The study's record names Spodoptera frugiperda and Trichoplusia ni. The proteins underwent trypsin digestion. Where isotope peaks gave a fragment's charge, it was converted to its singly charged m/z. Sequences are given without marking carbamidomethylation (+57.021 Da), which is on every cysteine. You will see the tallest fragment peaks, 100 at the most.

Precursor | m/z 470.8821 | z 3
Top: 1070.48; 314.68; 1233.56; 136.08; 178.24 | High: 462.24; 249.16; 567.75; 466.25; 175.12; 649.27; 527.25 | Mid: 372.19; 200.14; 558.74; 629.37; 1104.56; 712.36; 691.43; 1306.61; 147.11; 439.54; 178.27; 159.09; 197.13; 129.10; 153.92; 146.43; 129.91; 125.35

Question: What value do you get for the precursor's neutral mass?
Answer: 1409.624 Da = 3 × (m/z − 1.00728).

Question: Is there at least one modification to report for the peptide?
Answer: Yes, it has oxidation on M4.

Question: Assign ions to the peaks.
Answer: {"Imm-Y": 136.08, "y1": 175.12, "a2": 249.16, "y5++": 314.68, "y6++": 372.19, "y9-H2O++": 558.74, "y9++": 567.75, "y10++": 649.27, "y9-CH4SO": 1070.48, "y10-CH4SO": 1233.56}

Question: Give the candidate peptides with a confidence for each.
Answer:
#1 LYEM(+15.99)DDAPERR, probability 99%